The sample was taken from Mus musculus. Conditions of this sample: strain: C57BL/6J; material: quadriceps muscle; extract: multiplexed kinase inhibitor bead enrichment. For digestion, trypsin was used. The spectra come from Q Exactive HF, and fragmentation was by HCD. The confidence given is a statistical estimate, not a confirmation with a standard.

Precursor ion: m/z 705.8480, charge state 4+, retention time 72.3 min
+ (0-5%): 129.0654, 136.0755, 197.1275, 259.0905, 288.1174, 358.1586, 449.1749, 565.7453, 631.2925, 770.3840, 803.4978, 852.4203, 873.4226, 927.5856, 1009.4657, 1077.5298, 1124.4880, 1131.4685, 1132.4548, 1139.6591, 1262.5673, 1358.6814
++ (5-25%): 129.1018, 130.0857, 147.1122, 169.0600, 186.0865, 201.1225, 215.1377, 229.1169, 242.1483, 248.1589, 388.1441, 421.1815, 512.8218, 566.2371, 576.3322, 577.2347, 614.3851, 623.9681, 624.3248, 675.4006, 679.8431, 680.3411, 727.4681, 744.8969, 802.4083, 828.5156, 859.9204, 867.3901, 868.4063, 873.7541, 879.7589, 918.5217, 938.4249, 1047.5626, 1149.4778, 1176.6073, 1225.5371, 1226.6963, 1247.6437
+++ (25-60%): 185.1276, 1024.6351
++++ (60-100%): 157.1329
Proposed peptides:
1) ALQEAHQQT[Dehydrated]LDDLQAEEDKVNTLTK	55%
2) ALQE[Dehydrated]AHQQTLDDLQAEEDKVNTLTK	25%
3) ALQEAHQQTLD[Dehydrated]DLQAEEDKVNTLTK	10%
The doubt is over which residue is modified.
Neutral mass: 2819.363 Da
Fragment matches under the best match: 129.1018 y1-18, 130.0857 y1-17, 147.1122 y1, 157.1329 a2, 185.1276 b2, 197.1275 int. T[Dehydrated]L, 201.1225 int. LD-28, 215.1377 int. TL, 229.1169 int. LD, 242.1483 int. LQ, 248.1589 y2, 259.0905 int. EE, 576.3322 y5, 624.3248 y11^2, 675.4006 y6, 679.8431 y12-17^2, 680.3411 y12-17^2 iso1, 744.8969 y13^2, 802.4083 y14^2, 803.4978 y7, 859.9204 y15^2, 918.5217 y8, 1047.5626 y9, 1077.5298 y19-17^2, 1176.6073 y10, 1247.6437 y11, 1358.6814 y12-17